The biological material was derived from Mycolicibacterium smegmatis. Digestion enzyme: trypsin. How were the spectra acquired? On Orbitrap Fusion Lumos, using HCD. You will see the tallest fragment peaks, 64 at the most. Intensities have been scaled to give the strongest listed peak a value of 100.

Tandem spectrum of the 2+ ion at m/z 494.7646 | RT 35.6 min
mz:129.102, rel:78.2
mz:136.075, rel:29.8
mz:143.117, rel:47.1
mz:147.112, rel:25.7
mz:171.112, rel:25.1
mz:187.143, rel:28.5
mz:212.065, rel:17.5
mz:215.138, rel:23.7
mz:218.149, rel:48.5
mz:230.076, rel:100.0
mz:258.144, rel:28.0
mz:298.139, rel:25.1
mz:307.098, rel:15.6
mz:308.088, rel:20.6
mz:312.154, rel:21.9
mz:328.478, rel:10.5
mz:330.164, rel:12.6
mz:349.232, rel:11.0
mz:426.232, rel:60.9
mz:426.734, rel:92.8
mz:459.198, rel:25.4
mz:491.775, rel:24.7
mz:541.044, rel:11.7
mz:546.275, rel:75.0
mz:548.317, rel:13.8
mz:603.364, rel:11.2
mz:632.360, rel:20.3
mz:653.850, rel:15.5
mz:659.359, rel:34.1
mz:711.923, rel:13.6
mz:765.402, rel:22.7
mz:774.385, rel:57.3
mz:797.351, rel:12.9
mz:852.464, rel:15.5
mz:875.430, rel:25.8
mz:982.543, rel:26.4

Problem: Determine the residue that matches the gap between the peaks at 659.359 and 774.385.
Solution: For a gap of 115.026, the match is aspartate (D), with residue mass 115.027.

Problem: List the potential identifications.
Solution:
  LTDLGWGAR (0.99)

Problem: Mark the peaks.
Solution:
a2: 187.143
b2: 215.138
b3-H2O: 312.154
b3: 330.164
y5: 546.275
y6: 659.359
y7: 774.385
y8: 875.430